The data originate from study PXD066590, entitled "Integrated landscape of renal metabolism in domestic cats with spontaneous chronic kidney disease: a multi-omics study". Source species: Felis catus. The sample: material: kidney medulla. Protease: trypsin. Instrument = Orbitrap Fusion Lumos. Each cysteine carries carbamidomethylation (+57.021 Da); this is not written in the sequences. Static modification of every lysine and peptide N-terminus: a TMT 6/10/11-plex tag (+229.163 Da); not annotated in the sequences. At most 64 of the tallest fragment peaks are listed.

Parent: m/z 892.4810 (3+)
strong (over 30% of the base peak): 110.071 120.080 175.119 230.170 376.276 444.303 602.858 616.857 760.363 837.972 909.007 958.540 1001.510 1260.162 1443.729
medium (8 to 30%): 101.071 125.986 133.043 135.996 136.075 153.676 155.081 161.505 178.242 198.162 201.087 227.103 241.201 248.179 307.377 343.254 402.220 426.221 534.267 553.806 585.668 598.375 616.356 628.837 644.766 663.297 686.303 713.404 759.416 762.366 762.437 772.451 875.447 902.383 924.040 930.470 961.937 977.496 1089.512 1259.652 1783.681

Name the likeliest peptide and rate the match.
GDCTVLKPTLMAAVPEIMDR
Match probability: 0.99

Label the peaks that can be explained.
133.04: C(cam) immonium, 175.12: y1, 230.17: whole tag, 402.22: b2, 534.27: y4, 616.86: b7^2, 663.30: b4, 760.36: y6, 762.37: b5, 772.45: b10^2, 837.97: b11^2, 875.45: b6, 909.01: b13^2, 930.47: y8, 958.54: b14^2, 1001.51: y9, 1443.73: y13

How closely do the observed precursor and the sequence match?
Taking 892.4827 as the calculated m/z, the error equals -1.9 ppm.